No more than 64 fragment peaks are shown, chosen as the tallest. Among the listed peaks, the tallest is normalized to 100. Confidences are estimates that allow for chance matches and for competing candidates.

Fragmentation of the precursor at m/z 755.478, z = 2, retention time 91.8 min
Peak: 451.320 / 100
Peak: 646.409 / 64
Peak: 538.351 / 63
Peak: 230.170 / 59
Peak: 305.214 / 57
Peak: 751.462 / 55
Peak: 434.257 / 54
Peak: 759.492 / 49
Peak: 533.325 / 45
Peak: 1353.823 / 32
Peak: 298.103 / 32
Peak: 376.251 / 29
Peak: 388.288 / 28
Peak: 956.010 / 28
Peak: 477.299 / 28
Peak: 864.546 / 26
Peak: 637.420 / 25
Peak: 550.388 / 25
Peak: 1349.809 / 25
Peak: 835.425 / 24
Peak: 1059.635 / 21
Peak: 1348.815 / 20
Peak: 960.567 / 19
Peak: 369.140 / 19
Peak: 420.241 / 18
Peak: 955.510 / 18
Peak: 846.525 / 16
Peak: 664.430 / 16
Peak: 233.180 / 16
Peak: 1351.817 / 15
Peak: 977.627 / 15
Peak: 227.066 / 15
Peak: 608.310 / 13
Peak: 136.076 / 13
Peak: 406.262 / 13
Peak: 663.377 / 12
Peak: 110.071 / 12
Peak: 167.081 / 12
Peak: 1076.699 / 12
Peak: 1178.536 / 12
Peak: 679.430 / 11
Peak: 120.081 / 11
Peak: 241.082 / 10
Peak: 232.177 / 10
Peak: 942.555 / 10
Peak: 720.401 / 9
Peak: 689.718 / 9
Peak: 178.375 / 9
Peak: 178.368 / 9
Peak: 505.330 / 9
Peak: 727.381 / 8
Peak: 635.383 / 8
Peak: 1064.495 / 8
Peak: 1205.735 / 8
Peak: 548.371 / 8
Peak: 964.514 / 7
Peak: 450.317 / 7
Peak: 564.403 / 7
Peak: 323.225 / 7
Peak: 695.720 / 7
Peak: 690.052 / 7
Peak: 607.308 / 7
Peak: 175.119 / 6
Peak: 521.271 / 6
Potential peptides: {"[+304.2071]-EVLISNVK[+304.2071]": "firm, 99%"}
Cleavages seen: 7 of 7
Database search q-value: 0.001
Source protein: Carboxypeptidase B (Cpb1, B2RS76)
Taxon: Mus musculus
Measured neutral mass: 1508.941 Da
Residues whose order the peaks leave open: none
Marked peaks:
y(1)	451.32
y(2)	550.39
y(3)	664.43
y(4)	751.46
y(5)	864.55
y(6)	977.63
y(7)	1076.70
b(1)	434.26
b(2)	533.33
b(3)	646.41
b(4)	759.49
b(5)	846.53
b(6)	960.57
b(7)	1059.64
b(6)-H2O	942.56
a(1)	406.26
a(2)	505.33
whole tag	305.21

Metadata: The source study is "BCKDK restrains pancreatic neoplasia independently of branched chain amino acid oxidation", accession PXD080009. The sample originates from Mus musculus. Proteolytic enzyme: trypsin. Run on Orbitrap Fusion Lumos, fragmented with HCD.